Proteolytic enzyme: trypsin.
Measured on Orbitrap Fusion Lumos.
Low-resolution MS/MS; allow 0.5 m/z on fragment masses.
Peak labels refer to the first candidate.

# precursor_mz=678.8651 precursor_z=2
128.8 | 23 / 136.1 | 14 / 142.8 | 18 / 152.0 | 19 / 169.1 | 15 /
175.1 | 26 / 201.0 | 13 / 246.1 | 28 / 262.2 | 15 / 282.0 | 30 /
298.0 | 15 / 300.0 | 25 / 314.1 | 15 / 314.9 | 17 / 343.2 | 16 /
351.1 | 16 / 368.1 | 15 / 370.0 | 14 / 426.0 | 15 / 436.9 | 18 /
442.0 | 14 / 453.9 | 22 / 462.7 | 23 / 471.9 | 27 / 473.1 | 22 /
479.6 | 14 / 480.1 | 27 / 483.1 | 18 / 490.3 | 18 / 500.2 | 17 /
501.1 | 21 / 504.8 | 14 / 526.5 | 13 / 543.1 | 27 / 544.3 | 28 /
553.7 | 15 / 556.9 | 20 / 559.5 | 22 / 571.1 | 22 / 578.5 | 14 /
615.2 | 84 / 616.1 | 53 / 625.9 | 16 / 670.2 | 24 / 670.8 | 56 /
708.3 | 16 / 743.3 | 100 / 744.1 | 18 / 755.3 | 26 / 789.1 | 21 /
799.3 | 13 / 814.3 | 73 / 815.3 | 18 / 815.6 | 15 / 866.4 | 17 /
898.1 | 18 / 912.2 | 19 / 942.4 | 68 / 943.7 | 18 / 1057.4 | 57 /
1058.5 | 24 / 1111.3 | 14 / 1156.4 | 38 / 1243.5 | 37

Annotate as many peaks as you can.
175.1 [y1]; 201.0 [b2]; 246.1 [y2]; 282.0 [b3-H2O]; 300.0 [b3]; 473.1 [y4]; 543.1 [b5]; 544.3 [y5]; 615.2 [y6]; 670.8 [precursor-NH3++]; 743.3 [y7]; 744.1 [y7 isotope]; 814.3 [y8]; 815.3 [y8 isotope]; 866.4 [b9-H2O]; 942.4 [y9]; 1057.4 [y10]; 1058.5 [y10 isotope]; 1111.3 [b11]; 1156.4 [y11]; 1243.5 [y12]

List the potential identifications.
LSVDQAQAANIAR
Reliability: 99%

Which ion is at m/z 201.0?
m/z 201.0, ion b2, the first 2 residues (LS), charge 1+.

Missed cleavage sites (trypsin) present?
No.

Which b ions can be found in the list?
b2, b3, b5 and b11.